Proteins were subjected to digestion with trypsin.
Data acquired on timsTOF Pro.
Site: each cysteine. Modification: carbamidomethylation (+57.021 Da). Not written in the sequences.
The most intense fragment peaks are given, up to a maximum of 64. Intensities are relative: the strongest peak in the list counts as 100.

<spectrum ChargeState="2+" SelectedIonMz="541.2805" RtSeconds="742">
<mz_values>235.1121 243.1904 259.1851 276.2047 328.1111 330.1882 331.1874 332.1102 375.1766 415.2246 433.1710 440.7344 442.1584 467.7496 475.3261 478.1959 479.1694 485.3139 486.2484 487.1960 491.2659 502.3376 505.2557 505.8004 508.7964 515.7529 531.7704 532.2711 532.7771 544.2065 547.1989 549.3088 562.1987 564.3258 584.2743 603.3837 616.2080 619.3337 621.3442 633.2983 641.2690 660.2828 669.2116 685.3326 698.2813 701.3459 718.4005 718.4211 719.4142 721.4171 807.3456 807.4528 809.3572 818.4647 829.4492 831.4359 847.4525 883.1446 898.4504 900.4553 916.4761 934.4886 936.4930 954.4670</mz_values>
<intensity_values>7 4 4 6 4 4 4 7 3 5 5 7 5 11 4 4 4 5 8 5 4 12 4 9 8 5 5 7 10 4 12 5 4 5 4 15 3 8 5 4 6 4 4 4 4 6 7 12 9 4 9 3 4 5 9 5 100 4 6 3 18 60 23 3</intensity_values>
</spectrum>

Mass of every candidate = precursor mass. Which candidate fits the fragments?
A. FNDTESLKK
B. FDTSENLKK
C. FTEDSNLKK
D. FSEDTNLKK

Candidate D, FSEDTNLKK.

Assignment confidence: 0.99
Fragment ions: b2 at 235.11 | int(SED) at 332.11 | y7-H2O^2 at 415.22 | y8^2 at 467.75 | b4 at 479.17 | y4-NH3 at 485.31 | y4 at 502.34 | p-H2O^2 at 532.27 | p-NH3^2 at 532.78 | y5 at 603.38 | y6 at 718.40 | b7 at 807.35 | y7-H2O at 829.45 | y7 at 847.45 | y8-H2O at 916.48 | y8 at 934.49